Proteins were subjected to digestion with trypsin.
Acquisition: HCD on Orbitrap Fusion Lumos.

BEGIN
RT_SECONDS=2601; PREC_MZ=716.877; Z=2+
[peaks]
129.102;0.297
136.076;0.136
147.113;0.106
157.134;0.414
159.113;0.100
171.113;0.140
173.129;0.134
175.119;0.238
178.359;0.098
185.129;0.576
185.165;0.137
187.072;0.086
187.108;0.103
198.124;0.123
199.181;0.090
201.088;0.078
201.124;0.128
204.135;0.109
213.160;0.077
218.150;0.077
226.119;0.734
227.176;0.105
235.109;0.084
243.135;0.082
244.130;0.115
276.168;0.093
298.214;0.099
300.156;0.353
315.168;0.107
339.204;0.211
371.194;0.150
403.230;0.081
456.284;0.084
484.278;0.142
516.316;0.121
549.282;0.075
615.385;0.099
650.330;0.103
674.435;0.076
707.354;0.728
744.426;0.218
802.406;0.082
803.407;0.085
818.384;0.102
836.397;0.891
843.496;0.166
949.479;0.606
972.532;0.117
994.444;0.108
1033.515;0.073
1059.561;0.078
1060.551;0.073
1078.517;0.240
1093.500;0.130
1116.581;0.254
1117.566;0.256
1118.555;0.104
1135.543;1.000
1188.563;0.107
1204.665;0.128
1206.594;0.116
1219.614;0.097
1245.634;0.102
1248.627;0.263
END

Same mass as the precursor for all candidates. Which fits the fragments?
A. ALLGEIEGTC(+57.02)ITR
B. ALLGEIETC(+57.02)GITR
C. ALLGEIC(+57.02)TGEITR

Candidate A: ALLGEIEGTC(+57.02)ITR. Counting the matched b and y ions gives 13 for A, 11 for B and 10 for C.

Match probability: 99%
Peaks accounted for: 157.134 -> a2, 171.113 -> internal LG, 175.119 -> y1, 185.129 -> b2, 187.072 -> internal GE, 199.181 -> internal LL-CO, 227.176 -> internal LL, 243.135 -> internal EI, 276.168 -> y2, 298.214 -> b3, 300.156 -> internal LGE, 456.284 -> a5, 484.278 -> b5, 549.282 -> y4, 650.330 -> y5, 707.354 -> y6, 818.384 -> y7-H2O, 836.397 -> y7, 949.479 -> y8, 1078.517 -> y9, 1135.543 -> y10, 1248.627 -> y11